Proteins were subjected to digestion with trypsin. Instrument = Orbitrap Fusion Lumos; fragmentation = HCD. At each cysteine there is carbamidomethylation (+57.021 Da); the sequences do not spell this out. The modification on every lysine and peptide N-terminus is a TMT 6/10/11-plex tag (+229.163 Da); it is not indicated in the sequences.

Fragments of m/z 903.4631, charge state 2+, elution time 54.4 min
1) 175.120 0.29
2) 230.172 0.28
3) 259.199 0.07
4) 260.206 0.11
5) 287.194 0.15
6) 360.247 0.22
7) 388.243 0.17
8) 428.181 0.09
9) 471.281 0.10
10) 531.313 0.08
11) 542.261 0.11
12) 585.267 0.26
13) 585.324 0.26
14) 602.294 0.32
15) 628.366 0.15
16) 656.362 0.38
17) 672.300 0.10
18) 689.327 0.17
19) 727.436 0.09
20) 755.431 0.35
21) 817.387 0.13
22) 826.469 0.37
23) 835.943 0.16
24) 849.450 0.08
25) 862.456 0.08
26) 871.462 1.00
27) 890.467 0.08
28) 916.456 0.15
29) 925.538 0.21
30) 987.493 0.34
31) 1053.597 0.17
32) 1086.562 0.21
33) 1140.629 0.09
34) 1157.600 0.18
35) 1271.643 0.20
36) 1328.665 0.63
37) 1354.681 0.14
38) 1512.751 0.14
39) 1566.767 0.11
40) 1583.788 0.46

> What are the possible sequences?
GTM(ox)NAVAVQSPGSGER
Chance of being right: 99%

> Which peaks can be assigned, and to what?
871.462 -> p-CH4SO++; 656.362 -> b5-CH4SO; 826.469 -> b7-CH4SO; 755.431 -> b6-CH4SO; 987.493 -> y10; 602.294 -> y6; 175.120 -> y1; 230.172 -> cleaved tag; 585.267 -> y6-NH3; 585.324 -> b4-CH4SO; 360.247 -> a2; 1086.562 -> y11; 925.538 -> b8-CH4SO; 1271.643 -> y13; 1157.600 -> y12; 388.243 -> b2; 689.327 -> y7; 1053.597 -> b9-CH4SO; 287.194 -> b1; 916.456 -> y9; 1354.681 -> y14-CH4SO; 817.387 -> y8; 471.281 -> b3-CH4SO; 672.300 -> y7-NH3; 428.181 -> internal PGSGE; 1140.629 -> b10-CH4SO; 890.467 -> b7; 259.199 -> a1

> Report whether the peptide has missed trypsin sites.
The peptide contains none.

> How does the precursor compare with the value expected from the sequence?
From the calculated m/z, 903.4543, an error of +9.7 ppm follows.